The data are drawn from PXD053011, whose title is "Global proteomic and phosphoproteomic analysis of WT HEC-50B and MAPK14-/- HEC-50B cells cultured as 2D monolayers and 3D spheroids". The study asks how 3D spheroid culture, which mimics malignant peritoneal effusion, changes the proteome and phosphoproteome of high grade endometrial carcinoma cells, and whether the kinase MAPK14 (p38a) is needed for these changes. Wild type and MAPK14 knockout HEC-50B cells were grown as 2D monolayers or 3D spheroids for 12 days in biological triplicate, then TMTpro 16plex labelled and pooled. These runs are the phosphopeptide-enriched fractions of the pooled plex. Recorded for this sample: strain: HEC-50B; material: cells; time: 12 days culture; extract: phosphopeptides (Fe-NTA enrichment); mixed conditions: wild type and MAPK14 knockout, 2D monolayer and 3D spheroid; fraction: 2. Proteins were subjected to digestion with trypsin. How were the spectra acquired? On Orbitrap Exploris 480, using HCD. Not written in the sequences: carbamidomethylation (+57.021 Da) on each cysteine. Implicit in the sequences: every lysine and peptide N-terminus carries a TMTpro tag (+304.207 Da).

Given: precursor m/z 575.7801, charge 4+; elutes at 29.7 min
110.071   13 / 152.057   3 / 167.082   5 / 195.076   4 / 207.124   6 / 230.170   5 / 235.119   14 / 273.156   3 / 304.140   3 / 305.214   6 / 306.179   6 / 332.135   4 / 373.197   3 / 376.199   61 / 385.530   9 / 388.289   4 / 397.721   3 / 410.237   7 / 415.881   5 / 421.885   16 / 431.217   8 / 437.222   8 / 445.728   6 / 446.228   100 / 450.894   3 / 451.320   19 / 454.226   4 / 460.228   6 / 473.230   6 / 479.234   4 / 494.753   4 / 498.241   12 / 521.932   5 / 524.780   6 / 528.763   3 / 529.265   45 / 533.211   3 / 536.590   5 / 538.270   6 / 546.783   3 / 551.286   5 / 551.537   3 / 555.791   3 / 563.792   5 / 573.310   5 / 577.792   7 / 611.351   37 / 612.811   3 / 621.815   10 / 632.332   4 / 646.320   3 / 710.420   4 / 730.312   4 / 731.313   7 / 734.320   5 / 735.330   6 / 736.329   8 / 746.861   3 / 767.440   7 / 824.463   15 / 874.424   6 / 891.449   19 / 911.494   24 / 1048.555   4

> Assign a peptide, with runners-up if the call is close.
REEGDPS(+79.97)PHSGGVCK
Confidence in the match: confident, 99%

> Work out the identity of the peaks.
110.071 is Imm-H, 207.124 is int(PH-CO), 235.119 is int(PH), 305.214 is cleaved tag, 306.179 is y2++, 437.222 is b5-H2O++, 446.228 is b5++, 451.320 is y1, 494.753 is b6++, 524.780 is y7++, 529.265 is b7-H3PO4++, 551.286 is precursor-H3PO4++++, 551.537 is precursor-H3PO4++++ isotope, 573.310 is y8++, 577.792 is b8-H3PO4++, 611.351 is y2, 646.320 is b9-H3PO4++, 710.420 is y3, 730.312 is b10-NH3++, 746.861 is b12-H3PO4++, 767.440 is y4, 824.463 is y5, 874.424 is b5-NH3, 891.449 is b5, 911.494 is y6, 1048.555 is y7

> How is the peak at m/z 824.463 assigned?
That peak, m/z 824.463, is y5: the last 5 residues (GGVCK), charge 1+.

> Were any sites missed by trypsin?
The chain stayed uncut after R1, which makes 1.